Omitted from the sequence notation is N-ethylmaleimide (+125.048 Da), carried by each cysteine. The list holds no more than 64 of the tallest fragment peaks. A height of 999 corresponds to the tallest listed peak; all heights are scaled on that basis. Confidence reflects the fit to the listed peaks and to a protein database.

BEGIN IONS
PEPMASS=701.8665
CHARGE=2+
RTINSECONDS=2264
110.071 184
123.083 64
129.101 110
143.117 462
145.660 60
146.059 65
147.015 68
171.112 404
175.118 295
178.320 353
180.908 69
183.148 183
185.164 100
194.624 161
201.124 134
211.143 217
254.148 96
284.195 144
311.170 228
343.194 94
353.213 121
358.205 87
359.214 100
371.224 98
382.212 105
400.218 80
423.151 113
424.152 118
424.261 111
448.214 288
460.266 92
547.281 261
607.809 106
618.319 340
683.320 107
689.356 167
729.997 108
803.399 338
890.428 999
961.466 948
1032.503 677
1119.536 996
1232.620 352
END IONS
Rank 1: AVLSAASNAAVASDR
ID confidence: firm
Chemical formula: C57H99N19O22
Explained intensity: 71%
Cleavages seen: 11 of 14
Species: Rhodotorula toruloides
Order not fixed by the main ion series: A1-V2, A12-D14
Explained peaks: y1 +R (175.118); y4 +ASD (448.214); y5 +V (547.281); y6 +A (618.319); y7 +A (689.356); y8 +N (803.399); y9 +S (890.428); y10 +A (961.466); y11 +A (1032.503); y12 +S (1119.536); y13 +L (1232.620); b2 +AV (171.112); b3 +L (284.195); b4 +S (371.224); y13-H2O 2+ (607.809); b4-H2O (353.213); a2 (143.117); int LS (201.124); int LSAA (343.194)

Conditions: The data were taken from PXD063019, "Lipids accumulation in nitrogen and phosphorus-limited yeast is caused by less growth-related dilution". Organisms in this study: Yarrowia lipolytica and Rhodotorula toruloides. Experimental condition: strain: IFO0880; material: cells; method: label-free data-dependent acquisition, Orbitrap Fusion Lumos. Protease: trypsin. The method of fragmentation was HCD.